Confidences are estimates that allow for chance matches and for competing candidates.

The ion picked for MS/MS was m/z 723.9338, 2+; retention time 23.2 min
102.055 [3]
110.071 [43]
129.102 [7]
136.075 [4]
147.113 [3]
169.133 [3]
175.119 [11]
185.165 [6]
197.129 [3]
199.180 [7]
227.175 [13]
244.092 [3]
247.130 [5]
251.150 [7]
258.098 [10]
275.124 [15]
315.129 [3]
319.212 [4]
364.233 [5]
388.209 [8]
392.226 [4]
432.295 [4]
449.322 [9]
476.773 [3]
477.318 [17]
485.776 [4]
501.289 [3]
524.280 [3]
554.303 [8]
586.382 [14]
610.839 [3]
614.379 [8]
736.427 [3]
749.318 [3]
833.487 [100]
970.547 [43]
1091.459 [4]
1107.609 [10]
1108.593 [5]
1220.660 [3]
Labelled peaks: y1 +R at 175.119, y4 +YVS at 524.280, y6 +VI at 736.427, y7 +P at 833.487, y8 +H at 970.547, y8^2 at 485.776, y9 +H at 1107.609, y9^2 at 554.303, y10^2 +I at 610.839, b2 +IL at 227.175, b4 +IH at 477.318, b5 +H at 614.379, y8-18^2 at 476.773, a2 at 199.180, a4 at 449.322, a5 at 586.382, internal PV-28 at 169.133, internal PV at 197.129, internal HH-28 at 247.130, internal IH at 251.150, internal HH at 275.124, internal LIH at 364.233, internal IHH at 388.209, internal LIHH at 501.289, immonium H at 110.071, immonium Y at 136.075
Peptide matches: {"ILIHHPVIYVSR": "secure"}
Modifications: none | Elemental formula: C69H111N19O15 | Monoisotopic mass: 1445.8507 Da | Precursor mass error: +1.6 ppm | Matched intensity: 86% | Cleavages seen: 7 of 11 | Species: Pseudoramibacter alactolyticus | Observed mass: 1445.853 Da | Stretches of unproven order: V7-I8, Y9-S11

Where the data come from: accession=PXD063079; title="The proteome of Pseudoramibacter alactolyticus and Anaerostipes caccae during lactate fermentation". The study covers Anaerostipes caccae and Pseudoramibacter alactolyticus. Sample conditions: material: cells; time: mid-exponential phase. Proteolysis: trypsin. MS/MS on Q Exactive, fragmentation by HCD.